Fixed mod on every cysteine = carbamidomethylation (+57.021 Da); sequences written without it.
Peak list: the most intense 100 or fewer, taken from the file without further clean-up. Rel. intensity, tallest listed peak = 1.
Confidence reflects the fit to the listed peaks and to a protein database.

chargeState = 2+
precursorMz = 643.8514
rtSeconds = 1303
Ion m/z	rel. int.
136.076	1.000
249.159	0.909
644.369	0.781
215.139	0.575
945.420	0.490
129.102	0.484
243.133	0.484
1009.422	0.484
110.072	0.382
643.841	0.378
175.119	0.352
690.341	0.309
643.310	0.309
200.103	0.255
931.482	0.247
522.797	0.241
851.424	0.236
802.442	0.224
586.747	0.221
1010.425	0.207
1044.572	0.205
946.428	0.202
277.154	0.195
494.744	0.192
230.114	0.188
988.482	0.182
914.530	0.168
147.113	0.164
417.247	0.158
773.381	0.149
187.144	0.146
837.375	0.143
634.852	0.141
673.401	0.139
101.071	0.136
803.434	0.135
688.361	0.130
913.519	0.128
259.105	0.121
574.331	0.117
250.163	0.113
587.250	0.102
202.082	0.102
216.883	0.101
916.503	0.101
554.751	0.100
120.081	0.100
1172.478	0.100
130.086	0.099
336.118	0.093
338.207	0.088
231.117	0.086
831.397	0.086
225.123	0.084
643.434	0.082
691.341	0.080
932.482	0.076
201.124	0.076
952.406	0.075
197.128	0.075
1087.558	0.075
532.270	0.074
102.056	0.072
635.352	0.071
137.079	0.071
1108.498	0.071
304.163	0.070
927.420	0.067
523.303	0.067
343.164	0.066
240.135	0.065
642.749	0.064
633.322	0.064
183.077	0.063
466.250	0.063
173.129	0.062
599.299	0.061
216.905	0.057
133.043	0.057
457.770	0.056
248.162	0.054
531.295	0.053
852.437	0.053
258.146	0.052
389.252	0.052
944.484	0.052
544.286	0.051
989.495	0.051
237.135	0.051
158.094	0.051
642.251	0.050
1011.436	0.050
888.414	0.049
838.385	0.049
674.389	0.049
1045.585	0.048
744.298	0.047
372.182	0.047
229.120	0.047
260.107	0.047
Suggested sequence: ELLEEVNANKK
Estimated probability: 99%
PTMs: none
Calculated monoisotopic mass: 1285.6878 Da
Precursor error: +0.4 ppm
Explained intensity: 24%
Cleavages seen: 7 of 10
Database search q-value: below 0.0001
Protein match: Dynein heavy chain/ gamma chain/ flagellar outer arm (QR46_1242, A0A132NXF1)
Interpreted peaks: y1 (147.11), y3 (389.25), y5 (574.33), y6 (673.40), y7 (802.44), y8 (931.48), y8 2+ (466.25), y9 (1044.57), y9 2+ (522.80), b2 (243.13), y1-H2O (129.10), y1-NH3 (130.09), b2-H2O (225.12), b3-H2O (338.21), a1 (102.06), a2 (215.14), parent-H2O 2+ (634.85), int. EVN (343.16), y9 2+ iso1 (523.30), parent-H2O 2+ iso1 (635.35), y8 iso1 (932.48), y9 iso1 (1045.59)
Probably mixed in: IYGDM[Oxidation]GTDIER/2 at m/z 643.29, with y1 (175.12), b2 (277.15), y2 (304.16), y3 (417.25), y4 (532.27), y5 (633.32), y6 (690.34), y7 (837.38), y8 (952.41), y9 (1009.42)

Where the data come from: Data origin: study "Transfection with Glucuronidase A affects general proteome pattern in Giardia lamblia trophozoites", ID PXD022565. Organism: Giardia duodenalis assemblage B. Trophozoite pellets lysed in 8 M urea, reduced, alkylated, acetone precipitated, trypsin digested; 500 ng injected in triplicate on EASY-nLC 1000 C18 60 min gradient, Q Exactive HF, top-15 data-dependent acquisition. The sample: strain: WBC6; material: trophozoites; genotype: wild type (untransfected); medium: modified TYI-S-33. The peptides result from digestion with trypsin. The peptide ions were fragmented by HCD; the mass spectrometer was Q Exactive HF.